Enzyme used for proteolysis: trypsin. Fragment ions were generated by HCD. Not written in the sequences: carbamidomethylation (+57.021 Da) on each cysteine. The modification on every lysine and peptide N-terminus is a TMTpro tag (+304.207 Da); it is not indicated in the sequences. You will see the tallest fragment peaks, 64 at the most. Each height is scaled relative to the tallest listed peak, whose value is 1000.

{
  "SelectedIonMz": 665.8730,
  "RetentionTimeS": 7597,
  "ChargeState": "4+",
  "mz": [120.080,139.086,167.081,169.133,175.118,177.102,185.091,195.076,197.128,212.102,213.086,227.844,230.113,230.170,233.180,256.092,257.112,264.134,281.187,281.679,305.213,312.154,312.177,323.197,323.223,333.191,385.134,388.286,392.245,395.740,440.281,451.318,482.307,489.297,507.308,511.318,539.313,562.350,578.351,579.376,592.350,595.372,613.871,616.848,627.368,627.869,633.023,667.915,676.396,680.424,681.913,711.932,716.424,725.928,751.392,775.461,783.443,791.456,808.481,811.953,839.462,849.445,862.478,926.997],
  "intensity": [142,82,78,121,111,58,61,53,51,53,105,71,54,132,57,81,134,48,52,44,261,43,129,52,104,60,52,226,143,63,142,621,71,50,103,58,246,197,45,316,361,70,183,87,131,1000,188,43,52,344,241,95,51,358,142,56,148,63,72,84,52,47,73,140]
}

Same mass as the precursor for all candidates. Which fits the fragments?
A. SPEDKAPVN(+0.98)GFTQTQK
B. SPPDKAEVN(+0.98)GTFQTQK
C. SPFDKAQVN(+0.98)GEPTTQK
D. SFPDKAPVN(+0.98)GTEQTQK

D; SFPDKAPVN(+0.98)GTEQTQK. Count the b and y ions that match: 7 for A, 7 for B, 8 for C and 15 for D.

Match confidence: 98%
Peaks accounted for: {"F immonium": 120.080, "internal PV-CO": 169.133, "internal PD-CO": 185.091, "internal PV": 197.128, "internal QT-H2O": 212.102, "internal PD": 213.086, "internal QT": 230.113, "y2-NH3++": 281.679, "intact tag": 305.213, "internal PVN(+0.98)": 312.154, "b1+": 392.245, "y4-H2O++": 395.740, "y1+": 451.318, "a2+": 511.318, "b2+": 539.313, "y2-NH3+": 562.350, "y2+": 579.376, "b5++": 592.350, "b6++": 627.869, "b7++": 676.396, "y3+": 680.424, "internal PDKA": 716.424, "b8++": 725.928, "b4+": 751.392, "b9++": 783.443, "y4-NH3+": 791.456, "y4+": 808.481, "b10++": 811.953, "b11++": 862.478, "b12++": 926.997}